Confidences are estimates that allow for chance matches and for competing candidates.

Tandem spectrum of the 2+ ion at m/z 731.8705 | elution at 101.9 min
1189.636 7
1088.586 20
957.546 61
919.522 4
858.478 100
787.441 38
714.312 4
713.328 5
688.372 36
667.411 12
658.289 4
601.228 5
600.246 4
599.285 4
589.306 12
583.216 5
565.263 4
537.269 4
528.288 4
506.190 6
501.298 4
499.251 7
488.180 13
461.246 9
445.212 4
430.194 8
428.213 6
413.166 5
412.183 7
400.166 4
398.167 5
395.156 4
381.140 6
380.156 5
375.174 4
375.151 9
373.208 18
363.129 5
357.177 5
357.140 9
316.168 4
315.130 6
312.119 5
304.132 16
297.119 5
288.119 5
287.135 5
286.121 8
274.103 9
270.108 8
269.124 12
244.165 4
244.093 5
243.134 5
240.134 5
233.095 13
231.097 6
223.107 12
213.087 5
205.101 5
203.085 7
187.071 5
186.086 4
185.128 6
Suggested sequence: SGETMVAVVQNATR (prob. 99%)
PTMs: none
Molecular formula: C59H103N19O22S
Calculated monoisotopic mass: 1461.7246 Da
Mass error: +1.3 ppm
Matched intensity: 62%
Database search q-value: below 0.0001
Protein: uroporphyrinogen-III C-methyltransferase (CT2238, Q8KAC5)
Position in protein: 192-205
Species: Chlorobaculum tepidum
Order taken from the database: S1-E3, N11-R14
Fragment ions: 186.086 is int NA, 187.071 is int GE, 205.101 is int TM-28, 213.087 is int ET-18, 231.097 is int ET, 233.095 is int TM, 269.124 is int NAT-18, 270.108 is int GET-18, 274.103 is b3, 287.135 is int NAT, 288.119 is int GET, 357.140 is b4-18, 375.151 is b4, 461.246 is y4, 488.180 is b5-18, 506.190 is b5, 589.306 is y5, 658.289 is b7-18, 688.372 is y6, 787.441 is y7, 858.478 is y8, 957.546 is y9, 1088.586 is y10, 1189.636 is y11

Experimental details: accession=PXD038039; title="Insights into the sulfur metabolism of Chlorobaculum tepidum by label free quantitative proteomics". The sample was sourced from Chlorobaculum tepidum TLS. The digestion used trypsin. The fragmentation method was HCD.